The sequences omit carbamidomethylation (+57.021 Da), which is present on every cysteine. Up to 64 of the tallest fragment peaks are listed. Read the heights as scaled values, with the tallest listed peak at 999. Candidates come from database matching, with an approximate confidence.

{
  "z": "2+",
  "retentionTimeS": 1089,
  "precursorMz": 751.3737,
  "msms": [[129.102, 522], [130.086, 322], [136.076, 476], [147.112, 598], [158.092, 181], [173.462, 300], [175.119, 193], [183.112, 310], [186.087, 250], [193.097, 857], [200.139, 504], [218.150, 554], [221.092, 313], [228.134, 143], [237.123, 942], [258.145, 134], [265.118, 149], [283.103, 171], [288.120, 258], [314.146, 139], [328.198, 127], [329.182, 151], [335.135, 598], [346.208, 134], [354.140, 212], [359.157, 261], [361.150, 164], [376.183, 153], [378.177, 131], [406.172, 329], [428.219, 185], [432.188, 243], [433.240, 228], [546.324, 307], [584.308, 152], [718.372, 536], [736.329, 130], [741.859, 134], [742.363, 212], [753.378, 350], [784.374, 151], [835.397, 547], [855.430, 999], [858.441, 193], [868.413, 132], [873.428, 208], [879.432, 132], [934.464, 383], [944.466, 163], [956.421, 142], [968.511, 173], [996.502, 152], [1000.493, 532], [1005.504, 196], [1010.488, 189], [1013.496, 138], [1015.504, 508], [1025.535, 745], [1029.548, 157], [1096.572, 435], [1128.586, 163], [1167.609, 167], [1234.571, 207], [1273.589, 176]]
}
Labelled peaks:
- y1 +K, 147.112
- y2 +A, 218.150
- y3 +Q, 346.208
- y4 +S, 433.240
- y5 +L, 546.324
- y7 +GD, 718.372
- y8 +H, 855.430
- y8++, 428.219
- y9 +I, 968.511
- y10 +G, 1025.535
- y11 +A, 1096.572
- y12 +A, 1167.609
- y12++, 584.308
- b2 +GY, 221.092
- b3 +N, 335.135
- b4 +A, 406.172
- b8, 784.374
- b10 +GD, 956.421
- y1-H2O, 129.102
- y1-NH3, 130.086
- y2-H2O, 200.139
- y3-H2O, 328.198
- y3-NH3, 329.182
- a2, 193.097
- a4, 378.177
- precursor-H2O++, 742.363
- NA-CO internal, 158.092
- NA internal, 186.087
- NAAG internal, 314.146
- immonium Y, 136.076
Ranking:
#1 GYNAAGIHGDLSQAK (99%)
Mods: none | Chemical formula: C64H100N20O22 | Calculated mass: 1500.7321 Da | Precursor error: +0.5 ppm | Matched intensity: 56% | Residues whose order the peaks leave open: G1-Y2, G9-D10

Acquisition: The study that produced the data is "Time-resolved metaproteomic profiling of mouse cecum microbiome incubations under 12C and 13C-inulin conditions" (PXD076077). The enzyme used for digestion was trypsin. For these measurements the instrument was Orbitrap Fusion and fragmentation was done by HCD.